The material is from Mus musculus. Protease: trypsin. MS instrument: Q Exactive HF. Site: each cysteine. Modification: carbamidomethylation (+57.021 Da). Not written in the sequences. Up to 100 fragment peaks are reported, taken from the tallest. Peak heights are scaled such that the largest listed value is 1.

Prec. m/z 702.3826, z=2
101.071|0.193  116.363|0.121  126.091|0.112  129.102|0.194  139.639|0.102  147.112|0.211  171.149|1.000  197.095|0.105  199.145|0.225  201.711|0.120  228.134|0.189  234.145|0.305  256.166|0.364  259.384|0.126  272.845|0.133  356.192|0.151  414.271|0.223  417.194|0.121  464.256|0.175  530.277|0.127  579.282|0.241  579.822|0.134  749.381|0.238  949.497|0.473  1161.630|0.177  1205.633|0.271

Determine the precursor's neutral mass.
Using (m/z − 1.00728) × 2, the mass is 1402.751 Da.

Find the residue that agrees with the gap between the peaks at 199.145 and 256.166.
A difference of 57.021 is observed; it matches glycine (G), residue mass 57.021.

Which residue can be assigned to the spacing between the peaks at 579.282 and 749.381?
The separation is 170.099, consistent with lysine (K) with acetylation at residue mass 170.106.

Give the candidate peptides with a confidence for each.
VVGAQSLK(+42.01)DMVSK
Match confidence: 0.99
Could also be: none in contention

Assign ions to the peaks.
- a2, 171.149
- y8, 949.497
- b3, 256.166
- y2, 234.145
- y11, 1205.633
- y5, 579.282
- y6, 749.381
- b2, 199.145
- y1, 147.112
- y1-H2O, 129.102
- Q immonium, 101.071
- int. VGA, 228.134
- y4, 464.256
- int. VGAQ, 356.192
- y9-H2O++, 530.277
- K(ac)-NH3 immonium, 126.091

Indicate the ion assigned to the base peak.
m/z 171.149 corresponds to a2, i.e. the first 2 residues (VV), charge 1+, minus CO.

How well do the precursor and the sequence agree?
The error is +1.2 ppm, given a calculated m/z of 702.3818.